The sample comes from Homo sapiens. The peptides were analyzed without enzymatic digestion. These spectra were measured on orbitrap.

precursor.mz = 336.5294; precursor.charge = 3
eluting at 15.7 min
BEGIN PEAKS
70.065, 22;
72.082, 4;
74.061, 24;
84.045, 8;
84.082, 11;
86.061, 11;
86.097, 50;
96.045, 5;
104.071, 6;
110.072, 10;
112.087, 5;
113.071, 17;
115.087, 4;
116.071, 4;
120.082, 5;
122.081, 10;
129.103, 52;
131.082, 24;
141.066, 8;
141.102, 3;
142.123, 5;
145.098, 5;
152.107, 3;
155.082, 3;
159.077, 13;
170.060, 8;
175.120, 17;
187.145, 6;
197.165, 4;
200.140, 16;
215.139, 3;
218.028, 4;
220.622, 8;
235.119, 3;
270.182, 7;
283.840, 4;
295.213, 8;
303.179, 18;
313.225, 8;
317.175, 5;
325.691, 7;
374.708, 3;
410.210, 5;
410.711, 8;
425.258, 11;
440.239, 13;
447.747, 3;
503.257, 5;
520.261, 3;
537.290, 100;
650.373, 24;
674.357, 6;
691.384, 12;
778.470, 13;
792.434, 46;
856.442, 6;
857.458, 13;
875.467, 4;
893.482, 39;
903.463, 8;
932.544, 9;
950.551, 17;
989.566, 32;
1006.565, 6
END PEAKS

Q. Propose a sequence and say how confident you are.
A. GTAKLPHQR (confidence 99%)

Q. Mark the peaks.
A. 70.065: imm P; 74.061: imm T; 84.045: imm Q-17; 84.082: imm K-17; 86.097: imm L/I; 110.072: imm H; 112.087: imm R-17; 131.082: a2; 141.066: b2-18; 159.077: b2; 175.120: y1; 200.140: AK internal; 220.622: y3^2; 235.119: PH internal; 283.840: y7^3; 303.179: y2; 313.225: AKL internal; 317.175: y5-17^2; 325.691: y5^2; 425.258: y7^2; 440.239: y3; 520.261: y4-17; 537.290: y4; 650.373: y5; 778.470: y6; 932.544: y8-18; 950.551: y8